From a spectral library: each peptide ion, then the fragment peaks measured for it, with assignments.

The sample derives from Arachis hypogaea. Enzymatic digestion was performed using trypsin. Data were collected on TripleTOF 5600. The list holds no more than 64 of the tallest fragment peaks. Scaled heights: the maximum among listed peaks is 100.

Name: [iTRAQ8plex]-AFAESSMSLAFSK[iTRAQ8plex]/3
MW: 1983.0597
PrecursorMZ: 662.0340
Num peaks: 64
104.05 21 M immonium
110.07 39
136.07 52
141.09 25
143.10 28
147.10 34
159.09 43
163.11 19
169.13 22
175.12 41
189.09 22
198.07 23
201.12 24
201.18 100
203.18 38
219.19 81
221.19 26
255.08 32
257.09 24
259.09 51
305.21 54 intact tag
323.22 15
358.16 14
362.23 42
376.25 60 b1
376.27 20
404.28 20
419.25 16
434.25 14
451.30 25
451.32 58 y1
508.34 17
523.30 23
523.32 38 b2
532.35 17
538.35 34 y2
560.33 21
566.37 17 a3
594.35 40 b3
594.38 17
619.40 14
674.43 15
679.41 15
685.41 23 y3
685.43 26
691.38 14
723.40 21 b4
723.44 19
756.47 19
782.46 15
792.44 29
810.42 15 b5
810.46 21
852.51 14 y5-NH3
861.45 16
861.47 16
879.46 40 b6-H2O
897.47 18 b6
897.50 24
909.53 15
1028.48 15 b7
1097.55 29
1097.60 18
1115.60 14
Match probability: 99%

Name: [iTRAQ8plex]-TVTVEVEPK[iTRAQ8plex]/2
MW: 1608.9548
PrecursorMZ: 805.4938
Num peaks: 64
136.07 4
138.05 3
141.09 4
145.10 5
163.11 3
201.17 5
201.18 4
203.18 4
205.19 3
219.18 10
221.19 5
305.20 2
305.22 3
323.22 6
362.25 2
388.25 5
406.25 7
441.22 5
451.31 8 y1
461.31 3
487.32 6 b2-H2O
499.29 2
505.33 8 b2
530.34 2
548.35 11
548.37 15 y2
548.39 7
548.41 3
588.36 3 b3-H2O
606.38 3 b3
659.40 3 y3-H2O
677.43 4
687.44 2 b4-H2O
688.43 3
705.42 3
705.45 4 b4
796.49 5 precursor-H2O²⁺
796.98 4 precursor-NH3²⁺
816.48 2 b5-H2O
817.44 2
834.48 5 b5
834.52 7
846.48 2
888.52 3
905.54 7
933.55 3 b6
933.60 3
934.56 5
1044.61 3
1062.62 17
1064.61 2
1105.67 4
1204.73 4 y8
1285.68 2
1287.77 2
1305.76 7
1305.81 8
1306.71 2
1306.84 3
1307.79 2
1391.82 3
1604.93 2
1609.95 100 precursor
1611.05 13
Match probability: 99%